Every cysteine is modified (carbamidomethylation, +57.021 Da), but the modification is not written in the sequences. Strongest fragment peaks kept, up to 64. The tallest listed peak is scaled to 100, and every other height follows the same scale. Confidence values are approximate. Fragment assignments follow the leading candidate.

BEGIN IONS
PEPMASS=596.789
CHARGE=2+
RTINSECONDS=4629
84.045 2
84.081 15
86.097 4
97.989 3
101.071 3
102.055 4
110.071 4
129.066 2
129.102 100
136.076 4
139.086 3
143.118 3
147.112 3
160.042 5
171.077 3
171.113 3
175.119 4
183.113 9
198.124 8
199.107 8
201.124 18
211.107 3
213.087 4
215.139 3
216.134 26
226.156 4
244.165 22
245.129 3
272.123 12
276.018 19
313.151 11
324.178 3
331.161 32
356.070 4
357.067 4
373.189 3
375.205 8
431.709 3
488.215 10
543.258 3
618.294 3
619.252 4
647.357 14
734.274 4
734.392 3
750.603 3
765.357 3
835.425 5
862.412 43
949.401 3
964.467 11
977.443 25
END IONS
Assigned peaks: y_1-H2O (129.10) | y_7 (862.41) | b_3 (331.16) | b_2 (216.13) | y_8 (977.44) | y_2 (244.17) | imm. K-NH3 (84.08) | b_3-H2O (313.15) | internal DPFQ (488.22) | y_3 (375.21) | b_2-NH3 (199.11) | b_2-H2O (198.12) | internal PFQDM (619.25) | y_2-H2O (226.16) | y_5 (618.29) | y_6 (765.36) | b_8 (949.40) | internal PFQ (373.19) | y_1 (147.11) | y_7^2+ (431.71) | imm. Q (101.07) | imm. Q-NH3 (84.05)
Assignment: SKDPFQDMPK
Confidence: secure
Also possible: -
PTMs: none | Molecular formula: C52H81N13O17S | Calculated monoisotopic mass: 1191.5594 Da | Cleavages seen: 7 of 9 | Protein: Probable elongation factor 1-gamma (eef-1G, P54412) | Location: 239-248 | Protein's organism: Caenorhabditis elegans | Measured neutral mass: 1191.563 Da

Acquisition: The sample was sourced from Caenorhabditis elegans. Experimental condition: material: whole animals, neuronal proteins labelled by TurboID; genotype: pkc-1(nj3) loss of function; pan-neuronal TurboID; time: young adult; extract: streptavidin-enriched proteins, total peptides. The protease here was trypsin. MS/MS on Q Exactive HF, fragmentation by HCD.